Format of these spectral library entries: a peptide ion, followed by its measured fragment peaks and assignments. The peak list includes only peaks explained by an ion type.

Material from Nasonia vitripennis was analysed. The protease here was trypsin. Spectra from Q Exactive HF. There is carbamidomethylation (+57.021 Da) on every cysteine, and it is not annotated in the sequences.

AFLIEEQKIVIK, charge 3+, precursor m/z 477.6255
[102.055]=27 imm E
[120.081]=100 imm F
[129.102]=55 y1-H2O
[130.086]=20 y1-NH3
[147.113]=43 y1
[191.118]=77 a2
[219.112]=32 b2
[260.197]=9 y2
[484.792]=11 y8-H2O++
[493.794]=14 y8++
[550.340]=24 y9++
[606.884]=27 y10++
[857.542]=12 y7
[986.582]=24 y8
Match confidence: very strong, 99%